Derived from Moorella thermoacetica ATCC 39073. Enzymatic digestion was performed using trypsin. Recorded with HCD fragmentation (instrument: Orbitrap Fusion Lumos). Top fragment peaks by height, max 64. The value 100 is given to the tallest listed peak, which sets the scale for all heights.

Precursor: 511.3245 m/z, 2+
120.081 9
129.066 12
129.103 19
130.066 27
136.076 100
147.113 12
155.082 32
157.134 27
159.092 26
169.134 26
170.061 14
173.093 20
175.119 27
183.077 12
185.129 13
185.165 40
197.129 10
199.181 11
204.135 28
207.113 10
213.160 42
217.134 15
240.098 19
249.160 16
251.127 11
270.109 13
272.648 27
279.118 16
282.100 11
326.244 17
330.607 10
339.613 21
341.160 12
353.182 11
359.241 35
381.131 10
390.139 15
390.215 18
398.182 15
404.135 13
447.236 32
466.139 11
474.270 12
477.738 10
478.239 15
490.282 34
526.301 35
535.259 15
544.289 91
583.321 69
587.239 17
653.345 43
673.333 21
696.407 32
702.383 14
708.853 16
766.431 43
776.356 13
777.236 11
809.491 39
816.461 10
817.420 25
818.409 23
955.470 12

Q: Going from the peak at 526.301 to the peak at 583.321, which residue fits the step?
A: The gap amounts to 57.020; the matching residue is glycine (G) at residue mass 57.021.

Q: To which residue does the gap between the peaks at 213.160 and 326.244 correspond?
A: The interval measures 113.084 and matches leucine or isoleucine (L/I), residue mass 113.084.

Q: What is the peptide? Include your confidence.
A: LVLLGPPGAGK
Match confidence: high

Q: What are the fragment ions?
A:
- 129.103: y1-H2O
- 147.113: y1
- 185.165: a2
- 204.135: y2
- 213.160: b2
- 326.244: b3
- 526.301: y6
- 583.321: y7
- 696.407: y8
- 809.491: y9
Likely co-fragmented peptide: EQLYMAIR, charge 2, m/z 512.27; its peaks: y1 175.119, y3 359.241, y4 490.282, y5 653.345, y6 766.431